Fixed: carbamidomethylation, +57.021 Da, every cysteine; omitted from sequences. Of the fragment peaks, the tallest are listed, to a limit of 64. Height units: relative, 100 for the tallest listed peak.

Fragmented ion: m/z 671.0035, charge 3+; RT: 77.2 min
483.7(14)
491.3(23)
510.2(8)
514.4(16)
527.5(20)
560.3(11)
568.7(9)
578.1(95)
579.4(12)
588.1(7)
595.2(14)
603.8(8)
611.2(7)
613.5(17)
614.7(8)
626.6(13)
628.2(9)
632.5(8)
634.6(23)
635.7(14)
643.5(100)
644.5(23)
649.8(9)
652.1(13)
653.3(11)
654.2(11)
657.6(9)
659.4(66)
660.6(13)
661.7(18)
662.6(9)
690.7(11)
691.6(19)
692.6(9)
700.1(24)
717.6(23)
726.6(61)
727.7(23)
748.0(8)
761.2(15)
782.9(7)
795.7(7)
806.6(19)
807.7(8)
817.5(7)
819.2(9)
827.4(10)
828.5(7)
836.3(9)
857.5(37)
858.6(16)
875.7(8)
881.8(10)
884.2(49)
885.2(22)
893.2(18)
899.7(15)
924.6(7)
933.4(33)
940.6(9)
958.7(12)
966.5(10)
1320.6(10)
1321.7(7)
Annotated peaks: y8++ (483.7), y4 (491.3), b9-H2O++ (514.4), y9++ (527.5), y5-H2O (560.3), y10++ or y5 (578.1), b5 (613.5), b5 isotope (614.7), y11++ (643.5), b11-H2O++ (652.1), y6 (691.6), y6 isotope (692.6), y12++ (700.1), b12++ (717.6), b6 (726.6), b6 isotope (727.7), b13++ (761.2), y7 (806.6), y7 isotope (807.7), b7 (857.5), b7 isotope (858.6), y15-H2O++ (884.2), y15++ (893.2), b16++ (933.4), b8-H2O or y16-H2O++ (940.6), b8 (958.7), y8 (966.5), b11 (1320.6), b11 isotope (1321.7)
Candidate: LLLCLLMTSCDLSDQTK
ID confidence: confident, 99%
Intensity explained: 62% | Cleavages seen: 11 of 16

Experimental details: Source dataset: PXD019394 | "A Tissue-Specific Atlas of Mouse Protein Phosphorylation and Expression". The biological source of the sample is Mus musculus. Tissue protein extracts separated by SDS-PAGE (65 µg), gel slices digested in-gel with trypsin; phosphopeptides enriched by SCX fractionation and IMAC; LC-MS/MS on LTQ-Velos-Orbitrap. The sample: run type: fraction series; material: brain; extract: whole proteome, in-gel tryptic digest; fraction: 5. The protein sample was treated with trypsin for digestion. Fragmentation: CID. Low-resolution MS/MS; allow 0.5 m/z on fragment masses.